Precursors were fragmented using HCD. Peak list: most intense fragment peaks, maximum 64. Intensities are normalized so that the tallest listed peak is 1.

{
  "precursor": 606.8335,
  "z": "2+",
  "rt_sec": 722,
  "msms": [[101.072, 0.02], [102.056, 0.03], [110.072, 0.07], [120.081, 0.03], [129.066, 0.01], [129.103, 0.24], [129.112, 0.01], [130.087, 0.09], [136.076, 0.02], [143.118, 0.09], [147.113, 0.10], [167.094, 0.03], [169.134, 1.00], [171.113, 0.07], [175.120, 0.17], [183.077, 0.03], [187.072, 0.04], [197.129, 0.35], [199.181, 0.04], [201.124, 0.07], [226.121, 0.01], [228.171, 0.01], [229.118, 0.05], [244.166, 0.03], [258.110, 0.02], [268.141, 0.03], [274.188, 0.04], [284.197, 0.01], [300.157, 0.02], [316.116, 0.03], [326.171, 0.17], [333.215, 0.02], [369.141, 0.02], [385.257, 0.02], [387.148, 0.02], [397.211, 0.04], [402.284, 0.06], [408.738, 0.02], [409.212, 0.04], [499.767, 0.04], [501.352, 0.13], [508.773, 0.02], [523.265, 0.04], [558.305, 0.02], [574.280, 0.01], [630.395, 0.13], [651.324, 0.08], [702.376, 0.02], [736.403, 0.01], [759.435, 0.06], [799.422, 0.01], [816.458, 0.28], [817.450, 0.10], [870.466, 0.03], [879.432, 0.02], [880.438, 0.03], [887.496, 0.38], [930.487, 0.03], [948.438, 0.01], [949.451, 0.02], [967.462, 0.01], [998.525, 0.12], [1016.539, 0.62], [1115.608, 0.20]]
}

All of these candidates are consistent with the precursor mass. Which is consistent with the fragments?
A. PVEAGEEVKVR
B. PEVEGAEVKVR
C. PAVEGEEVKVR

The answer is PVEAGEEVKVR, option A. Ion matches (b and y): 16 for A, 9 for B and 11 for C.

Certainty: confident, 99%
Fragment ions:
int. AG-CO: 101.072
Imm-E: 102.056
int. AG: 129.066
a(2): 169.134
y(1): 175.120
int. GE: 187.072
b(2): 197.129
int. VE-CO: 201.124
int. VK: 228.171
int. VE: 229.118
int. EAG: 258.110
y(2): 274.188
int. VEA: 300.157
int. GEE: 316.116
b(3): 326.171
y(3)-NH3: 385.257
b(4): 397.211
y(3): 402.284
y(7)++: 408.738
y(9)-H2O++: 499.767
y(4): 501.352
y(9)++: 508.773
y(10)++: 558.305
y(5): 630.395
y(6): 759.435
y(7): 816.458
y(8)-NH3: 870.466
y(8): 887.496
y(9)-H2O: 998.525
y(9): 1016.539
y(10): 1115.608